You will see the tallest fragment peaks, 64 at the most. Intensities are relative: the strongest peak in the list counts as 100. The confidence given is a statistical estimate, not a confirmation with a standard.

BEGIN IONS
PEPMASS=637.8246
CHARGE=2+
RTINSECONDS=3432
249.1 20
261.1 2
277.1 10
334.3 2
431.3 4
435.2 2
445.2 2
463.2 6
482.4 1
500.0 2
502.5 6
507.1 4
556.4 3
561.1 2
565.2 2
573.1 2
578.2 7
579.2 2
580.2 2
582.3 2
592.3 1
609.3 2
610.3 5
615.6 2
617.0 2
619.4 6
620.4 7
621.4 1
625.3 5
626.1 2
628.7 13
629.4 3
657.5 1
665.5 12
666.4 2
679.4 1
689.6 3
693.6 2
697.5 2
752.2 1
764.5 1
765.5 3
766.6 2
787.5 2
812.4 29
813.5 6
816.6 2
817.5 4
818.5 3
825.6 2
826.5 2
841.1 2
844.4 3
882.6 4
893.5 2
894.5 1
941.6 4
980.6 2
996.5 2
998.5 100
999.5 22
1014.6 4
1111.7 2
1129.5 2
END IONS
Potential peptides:
#1 YIGEFSFGLNK, confident
Mods: none
Chemical formula: C61H87N13O17
Theoretical neutral mass: 1273.6343 Da
Bonds covered: 8 of 10
Fragment matches:
a2	249.1
b2	277.1
y4	431.3
a4	435.2
b4	463.2
y10^2	556.4
b5	610.3
precursor-H2O^2	628.7
y6	665.5
y6 isotope	666.4
b6	697.5
y7	812.4
y7 isotope	813.5
b7	844.4
y8	941.6
y9-H2O	980.6
y9	998.5
y9 isotope	999.5
b9	1014.6

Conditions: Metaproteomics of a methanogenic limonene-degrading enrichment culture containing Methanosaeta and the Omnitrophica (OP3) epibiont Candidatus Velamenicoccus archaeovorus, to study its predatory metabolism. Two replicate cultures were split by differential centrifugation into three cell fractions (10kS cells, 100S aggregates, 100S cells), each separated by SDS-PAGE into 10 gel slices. Conditions of this sample: run type: fraction series; organism: Methanosaeta and Candidatus Velamenicoccus archaeovorus (enrichment culture); material: cells; medium: methanogenic medium with limonene as carbon source; extract: 10 000 S pellet (10kS cells); fraction: gel slice 02. Digestion enzyme: trypsin. Instrument = LTQ Orbitrap Velos; fragmentation = CID. The fragment scans are low resolution (about ±0.5 m/z).